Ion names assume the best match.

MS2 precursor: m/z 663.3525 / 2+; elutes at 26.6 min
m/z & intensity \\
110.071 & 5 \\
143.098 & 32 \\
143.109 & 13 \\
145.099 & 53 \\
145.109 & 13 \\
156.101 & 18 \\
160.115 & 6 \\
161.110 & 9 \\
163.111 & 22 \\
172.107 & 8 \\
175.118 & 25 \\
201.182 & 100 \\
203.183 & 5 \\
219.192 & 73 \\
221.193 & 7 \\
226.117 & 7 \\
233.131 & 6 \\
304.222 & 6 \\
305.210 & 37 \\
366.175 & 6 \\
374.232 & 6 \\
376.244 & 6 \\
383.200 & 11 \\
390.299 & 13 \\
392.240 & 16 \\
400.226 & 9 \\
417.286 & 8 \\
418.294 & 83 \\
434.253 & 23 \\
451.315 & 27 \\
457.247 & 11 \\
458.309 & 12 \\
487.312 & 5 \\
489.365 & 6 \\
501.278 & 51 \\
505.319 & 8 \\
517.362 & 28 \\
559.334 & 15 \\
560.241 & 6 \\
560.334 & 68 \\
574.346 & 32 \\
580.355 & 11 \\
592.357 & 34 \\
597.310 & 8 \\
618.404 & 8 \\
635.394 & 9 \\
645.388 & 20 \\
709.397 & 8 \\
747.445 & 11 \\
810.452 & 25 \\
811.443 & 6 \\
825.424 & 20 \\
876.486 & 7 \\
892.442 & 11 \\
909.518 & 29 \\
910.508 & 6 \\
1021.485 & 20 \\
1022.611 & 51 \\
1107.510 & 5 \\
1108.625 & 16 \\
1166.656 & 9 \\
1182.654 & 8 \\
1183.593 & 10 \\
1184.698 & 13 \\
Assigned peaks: 175.118 -> y1, 400.226 -> y3, 501.278 -> y4, 892.442 -> y7, 434.253 -> b1, 597.310 -> b2, 825.424 -> b4, 383.200 -> y3-NH3, 305.210 -> cleaved tag
Sequences that fit:
1) (+304.21)-EYLDTPQR [highly likely, 90%]
Calculated mass: 1324.6930 Da
Precursor mass error: -1.9 ppm
Intensity explained: 16%
Protein's organism: Penaeus vannamei
Residues the ladder does not order: L3-D4, P6-Q7

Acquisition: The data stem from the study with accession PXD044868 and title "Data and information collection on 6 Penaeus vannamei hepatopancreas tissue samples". The material is from Penaeus vannamei. Protease: trypsin. MS instrument: Q Exactive HF.